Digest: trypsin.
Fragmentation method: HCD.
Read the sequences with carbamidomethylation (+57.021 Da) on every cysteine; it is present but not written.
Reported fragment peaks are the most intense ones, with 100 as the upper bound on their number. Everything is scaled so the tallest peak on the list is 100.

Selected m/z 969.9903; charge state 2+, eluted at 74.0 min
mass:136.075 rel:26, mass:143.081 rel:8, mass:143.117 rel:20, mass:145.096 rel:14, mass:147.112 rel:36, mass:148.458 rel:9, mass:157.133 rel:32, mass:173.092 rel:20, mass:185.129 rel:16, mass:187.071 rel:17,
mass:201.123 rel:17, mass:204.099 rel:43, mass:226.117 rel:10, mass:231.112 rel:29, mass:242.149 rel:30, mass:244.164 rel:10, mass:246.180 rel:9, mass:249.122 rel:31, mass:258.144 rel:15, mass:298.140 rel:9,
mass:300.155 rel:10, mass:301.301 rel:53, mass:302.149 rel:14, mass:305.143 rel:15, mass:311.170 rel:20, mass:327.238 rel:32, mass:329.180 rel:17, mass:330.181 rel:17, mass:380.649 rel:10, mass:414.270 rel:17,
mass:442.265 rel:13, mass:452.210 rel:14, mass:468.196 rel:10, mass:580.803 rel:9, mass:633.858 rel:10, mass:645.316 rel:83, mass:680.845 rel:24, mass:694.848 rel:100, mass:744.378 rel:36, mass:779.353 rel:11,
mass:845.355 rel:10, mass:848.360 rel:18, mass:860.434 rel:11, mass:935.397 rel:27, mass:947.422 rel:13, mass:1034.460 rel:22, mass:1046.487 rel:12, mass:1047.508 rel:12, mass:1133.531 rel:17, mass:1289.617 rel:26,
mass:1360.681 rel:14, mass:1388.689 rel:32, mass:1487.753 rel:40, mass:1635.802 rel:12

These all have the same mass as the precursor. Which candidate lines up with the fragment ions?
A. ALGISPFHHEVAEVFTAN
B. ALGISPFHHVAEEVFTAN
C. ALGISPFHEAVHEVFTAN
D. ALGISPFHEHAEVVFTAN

Choose D, ALGISPFHEHAEVVFTAN.

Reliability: secure, 98%
Labelled peaks: int. TA-CO at 145.096, a2 at 157.133, int. TA at 173.092, b2 at 185.129, y2-NH3 at 187.071, int. IS at 201.123, y2 at 204.099, int. FT-H2O at 231.112, b3 at 242.149, int. FT at 249.122, int. GIS at 258.144, int. AEV at 300.155, y3 at 305.143, a5 at 414.270, b5 at 442.265, y4 at 452.210, b11++ at 580.803, b12++ at 645.316, b13++ at 694.848, b14++ at 744.378, b12 at 1289.617, b13 at 1388.689, b14 at 1487.753